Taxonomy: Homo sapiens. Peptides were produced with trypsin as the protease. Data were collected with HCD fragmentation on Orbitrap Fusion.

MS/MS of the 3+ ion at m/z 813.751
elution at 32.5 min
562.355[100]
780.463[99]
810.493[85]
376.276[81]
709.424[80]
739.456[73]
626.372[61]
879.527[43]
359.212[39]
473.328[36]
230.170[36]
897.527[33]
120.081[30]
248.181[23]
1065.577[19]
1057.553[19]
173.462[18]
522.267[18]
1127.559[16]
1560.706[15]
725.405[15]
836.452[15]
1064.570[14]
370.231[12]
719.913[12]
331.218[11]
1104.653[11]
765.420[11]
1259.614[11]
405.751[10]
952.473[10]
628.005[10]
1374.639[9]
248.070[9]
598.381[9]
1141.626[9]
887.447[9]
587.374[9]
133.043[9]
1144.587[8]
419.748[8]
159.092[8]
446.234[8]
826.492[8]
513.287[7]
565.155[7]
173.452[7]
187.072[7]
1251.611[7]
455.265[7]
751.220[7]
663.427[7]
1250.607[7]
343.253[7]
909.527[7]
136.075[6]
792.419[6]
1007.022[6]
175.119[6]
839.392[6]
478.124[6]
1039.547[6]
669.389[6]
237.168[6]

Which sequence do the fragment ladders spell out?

Precursor (3+) at m/z 813.751: neutral mass 2438.231 Da.

y ladder as read from the C-terminus, with water plus a proton (19.018) as the base:
y1 376.276: +357.258 = K(+229.16)
y2 562.355: +186.079 = W
y3 709.424: +147.069 = F
y4 780.463: +71.039 = A
y5 879.527: +99.064 = V
Difference between MH+ and the last y ion: 1559.71 = an open gap

The b series goes from the N-terminus, and its starting value is a proton (1.007):
b1 359.212: +358.205 = E with the terminal +229.16
b3 513.287: +154.075 = a gap that may be G + P (this step gives no order)
b4 626.372: +113.085 = L/I
b5 739.456: +113.084 = L/I
b6 810.493: +71.037 = A
b7 897.527: +87.034 = S
b8 1057.553: +160.026 = C(+57.02)
b9 1144.587: +87.034 = S
b10 1259.614: +115.027 = D
b11 1374.639: +115.025 = D
b 1560.706: +186.067 = a gap that may be W, or A + D, or E + G (this step gives no order)

Combined: [TMT6plex]-E<154.075>LLASC[Carbamidomethyl]SDD<186.067>VAFWK[TMT6plex]. These steps give only the mass of each gap. I and L are not distinguished.

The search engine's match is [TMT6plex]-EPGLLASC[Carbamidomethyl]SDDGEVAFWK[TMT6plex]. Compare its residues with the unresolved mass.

154.075 = PG (calculated 154.074)
186.067 = GE (calculated 186.064)
The peptide's calculated mass is 2438.219 Da.

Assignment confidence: 99%
Labelled peaks: 120.081 -> immonium F, 133.043 -> immonium C(cam), 159.092 -> immonium W, 187.072 -> int(GE), 230.170 -> whole tag, 248.070 -> int(SC[Carbamidomethyl]), 331.218 -> a1, 359.212 -> b1, 376.276 -> y1, 478.124 -> int(C[Carbamidomethyl]SDD), 513.287 -> b3, 562.355 -> y2, 626.372 -> b4, 709.424 -> y3, 739.456 -> b5, 780.463 -> y4, 810.493 -> b6, 879.527 -> y5, 897.527 -> b7, 1039.547 -> b8-H2O, 1057.553 -> b8, 1144.587 -> b9, 1259.614 -> b10, 1374.639 -> b11, 1560.706 -> b13